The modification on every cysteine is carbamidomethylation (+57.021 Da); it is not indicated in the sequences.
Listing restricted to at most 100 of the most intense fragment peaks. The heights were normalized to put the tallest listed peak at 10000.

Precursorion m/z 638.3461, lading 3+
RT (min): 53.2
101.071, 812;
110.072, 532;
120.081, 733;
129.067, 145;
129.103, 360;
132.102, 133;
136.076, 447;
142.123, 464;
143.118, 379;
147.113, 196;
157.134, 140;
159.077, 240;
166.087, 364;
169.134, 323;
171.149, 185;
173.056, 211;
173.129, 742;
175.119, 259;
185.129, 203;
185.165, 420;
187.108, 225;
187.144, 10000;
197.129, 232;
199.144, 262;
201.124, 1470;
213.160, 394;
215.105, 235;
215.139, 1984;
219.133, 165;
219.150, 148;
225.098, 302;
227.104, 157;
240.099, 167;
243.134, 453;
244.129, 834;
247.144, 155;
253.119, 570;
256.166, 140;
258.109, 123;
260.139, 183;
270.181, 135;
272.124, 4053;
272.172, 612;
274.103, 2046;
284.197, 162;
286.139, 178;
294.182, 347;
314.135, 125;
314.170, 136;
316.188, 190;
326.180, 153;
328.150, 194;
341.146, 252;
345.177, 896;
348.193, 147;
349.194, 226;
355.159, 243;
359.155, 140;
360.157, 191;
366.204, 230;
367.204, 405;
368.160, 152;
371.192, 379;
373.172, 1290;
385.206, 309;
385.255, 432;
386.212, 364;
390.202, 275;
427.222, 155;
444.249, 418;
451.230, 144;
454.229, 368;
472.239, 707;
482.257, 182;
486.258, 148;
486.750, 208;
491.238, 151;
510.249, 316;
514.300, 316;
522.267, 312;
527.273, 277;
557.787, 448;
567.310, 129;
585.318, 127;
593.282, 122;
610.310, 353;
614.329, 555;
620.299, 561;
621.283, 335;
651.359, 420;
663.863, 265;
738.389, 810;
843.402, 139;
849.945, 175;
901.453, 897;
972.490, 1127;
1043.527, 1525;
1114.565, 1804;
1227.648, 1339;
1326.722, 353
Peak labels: 175.12 y1 +R, 272.17 y2 +P, 385.26 y3 +L, 514.30 y4 +E, 651.36 y5 +H, 326.18 y5(2+), 738.39 y6 +S, 901.45 y7 +Y, 451.23 y7(2+), 972.49 y8 +A, 486.75 y8(2+), 1043.53 y9 +A, 522.27 y9(2+), 1114.57 y10 +A, 557.79 y10(2+), 1227.65 y11 +L, 614.33 y11(2+), 1326.72 y12 +V, 663.86 y12(2+), 849.95 y16(2+), 215.14 b2 +TI, 316.19 b3 +T, 197.13 b2-H2O, 187.14 a2, 157.13 internal LA-CO, 159.08 internal TG, 171.15 internal VV-CO, 173.06 internal GD, 185.13 internal LA, 185.17 internal VL-CO, 187.11 internal DV-CO, 199.14 internal VV, 213.16 internal VL, 215.11 internal DV, 225.10 internal SH, 243.13 internal EL, 256.17 internal LAA, 272.12 internal GDV, 274.10 internal TGD, 284.20 internal VLA, 314.17 internal DVV, 371.19 internal GDVV, 373.17 internal TGDV, 110.07 immonium H, 136.08 immonium Y
Interpretation: TITGDVVLAAAYSHELPR
Confidence in the match: 90%
Mods: none
Theoretical neutral mass: 1912.0054 Da
Share of listed intensity explained: 67%
Bond coverage: 14 of 17
Order taken from the database: T1-I2, G4-V6

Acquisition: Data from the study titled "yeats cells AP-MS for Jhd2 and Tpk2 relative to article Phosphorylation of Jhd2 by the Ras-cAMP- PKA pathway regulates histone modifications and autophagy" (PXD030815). Sample species: Saccharomyces cerevisiae. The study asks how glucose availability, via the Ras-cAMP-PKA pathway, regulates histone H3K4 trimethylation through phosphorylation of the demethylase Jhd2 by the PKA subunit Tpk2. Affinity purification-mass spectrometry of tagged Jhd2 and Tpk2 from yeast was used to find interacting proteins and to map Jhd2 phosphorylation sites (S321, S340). Conditions of this sample: material: affinity-purified protein complexes from cell lysate; medium: YPD rich medium; time: grown to OD600 1.0; extract: anti-FLAG or IgG bead affinity purification, on-bead trypsin digest. Peptides were produced with trypsin as the protease. Instrument: Q Exactive HF, HCD.